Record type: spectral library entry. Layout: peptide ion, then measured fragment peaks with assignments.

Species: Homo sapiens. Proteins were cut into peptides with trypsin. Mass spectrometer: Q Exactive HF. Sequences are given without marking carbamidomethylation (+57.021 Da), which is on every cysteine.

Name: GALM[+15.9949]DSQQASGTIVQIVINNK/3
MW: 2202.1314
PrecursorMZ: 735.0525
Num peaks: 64
110.071 37
120.081 100
128.107 46
129.066 22 b2
129.102 78 y1-H2O
136.076 59
147.113 48 y1
157.134 14
167.082 15
169.099 15
173.130 21
174.056 14
175.119 51
185.165 25
197.129 23
198.087 14
199.108 18
199.182 20
201.125 26
213.161 26
215.140 20
227.103 21
227.177 15
228.135 51
233.165 16
242.150 40 b3
244.166 18
246.181 14
261.157 48 y2
275.175 35
285.162 14
303.173 13
340.190 13
341.219 30 int. IVQ
358.171 17 y3-NH3
375.198 73 y3
405.747 16
472.273 17
488.284 70 y4
566.371 38
573.252 22
587.354 62 y5
623.314 15
665.326 14
694.355 16
700.442 58 y6
719.311 23 b7
764.363 17
765.376 19
811.467 25 y7-NH3
828.498 46 y7
836.431 26
847.365 13 b8
918.402 14 b9
927.567 49 y8
928.586 35
965.472 17
1027.532 17
1080.503 16
1145.505 22 b12-H2O
1146.496 24
1167.531 65
1168.550 20
1245.643 14
Probability correct: 99%

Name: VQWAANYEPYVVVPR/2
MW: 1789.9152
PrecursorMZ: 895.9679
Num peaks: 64
110.071 12
117.102 14
120.081 17
126.055 5
129.102 15
130.065 6
136.076 24 imm(Y)
147.113 9
159.092 21 imm(W)
171.114 8
175.119 20 y1
197.128 6
201.125 5
211.108 10 b2-NH3
213.088 7
215.140 5
223.108 57
226.119 6
228.134 52 b2
242.152 5
251.103 56
258.124 7
272.172 19 y2
284.199 8
329.161 5 int. WAA
369.154 6
371.243 11 y3
380.145 52
398.175 6
399.155 7
414.214 13 b3
470.309 7 y4
475.227 18
485.254 7 b4
498.225 6
588.313 10
611.313 5
635.317 5
650.334 13
689.359 26 y12^2+
802.446 20
829.493 57 y7
864.431 5
901.514 14
958.535 23 y8
1006.480 5
1086.582 6
1087.578 18
1119.547 7
1121.601 20 y9
1122.589 13
1201.606 5
1202.612 8
1235.642 29 y10
1237.623 6
1247.612 9
1297.666 5
1298.671 34
1299.660 100
1306.680 44 y11
1308.670 7
1377.720 27 y12
1410.679 12
1563.803 21 y13
Probability correct: 99%

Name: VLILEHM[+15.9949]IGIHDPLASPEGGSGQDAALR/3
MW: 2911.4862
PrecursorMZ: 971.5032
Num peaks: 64
110.071 18 imm(H)
128.619 5
129.102 4
175.119 10 y1
183.149 9 int. PL-CO
185.165 23 a2
211.144 6 int. PL
213.160 40 b2
227.103 5 int. PE
253.093 12 int. HD
282.182 6 int. PLA
299.172 5
326.244 19 b3
369.214 6 int. PLAS
430.277 20 y4
579.281 24 y12^2+
588.297 6
622.802 5 y13^2+
636.847 6
662.376 12
694.374 36 b12^2+
705.438 6
730.387 6 y7
742.901 11 b13^2+
763.386 10 y16^2+
767.441 5
785.444 10
799.444 16 b14^2+
817.419 5 y8
820.372 5
834.962 11 b15^2+
852.470 7 b7
869.474 11 b16-H2O^2+
874.438 7 y9
878.482 6 b16^2+
889.428 5 y18^2+
931.460 30 y10
949.422 5
950.505 5
965.531 9
1022.568 6 b9
1060.505 12 y11
1062.503 7
1071.665 6
1104.534 5 y22^2+
1135.655 14 b10
1141.071 6 y23-CH4SO^2+
1157.555 100 y12
1173.072 6 y23^2+
1175.588 5 b23-H2O^2+
1186.537 5
1244.587 52 y13
1251.050 5
1262.149 5
1262.631 5
1272.693 6
1294.136 6 y25^2+
1315.625 34 y14
1318.673 5
1323.741 11 b12-CH4SO
1387.742 14 b12
1428.709 5 y15
1525.761 39 y16
1640.794 8 y17
Probability correct: 99%